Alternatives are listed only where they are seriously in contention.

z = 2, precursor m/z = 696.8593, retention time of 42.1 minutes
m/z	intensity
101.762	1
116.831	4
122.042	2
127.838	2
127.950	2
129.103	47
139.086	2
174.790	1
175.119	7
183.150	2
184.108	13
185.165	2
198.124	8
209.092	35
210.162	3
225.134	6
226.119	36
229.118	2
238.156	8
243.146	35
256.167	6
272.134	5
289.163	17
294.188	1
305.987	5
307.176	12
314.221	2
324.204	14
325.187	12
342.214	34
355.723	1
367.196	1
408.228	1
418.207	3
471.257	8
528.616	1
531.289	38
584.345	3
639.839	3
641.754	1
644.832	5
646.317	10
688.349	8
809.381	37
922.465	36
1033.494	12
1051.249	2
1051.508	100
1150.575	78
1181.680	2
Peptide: NKVEIYDLENR
Certainty: high, 99%
Theoretical neutral mass: 1391.7045 Da | Precursor error: -0.3 ppm | Share of listed intensity explained: 75% | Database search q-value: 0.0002 | From protein: Oxidoreductase, NAD/FAD binding subunit (CD630_01760, Q18CR6) | Residues: 376-386 | Protein's organism: Clostridioides difficile | Neutral mass: 1391.704 Da | Residues whose order the peaks leave open: none
Fragment annotation:
y1 175.119
y2 289.163
y3 418.207
y4 531.289
y5 646.317
y6 809.381
y7 922.465
y8 1051.508
y9 1150.575
y10++ 639.839
b2 243.146
b3 342.214
b4 471.257
b5 584.345
y2-NH3 272.134
y8-H2O 1033.494
b2-H2O 225.134
b2-NH3 226.119
b3-H2O 324.204
b3-NH3 325.187
a3 314.221
p-NH3++ 688.349
VE internal 229.118

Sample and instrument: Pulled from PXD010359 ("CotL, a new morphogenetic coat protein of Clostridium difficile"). Taxon: Clostridioides difficile 630. The sample: strain: 630; material: spores; extract: total spore proteins, urea 8 M. The digestion used trypsin. How were the spectra acquired? On Q Exactive HF, using HCD.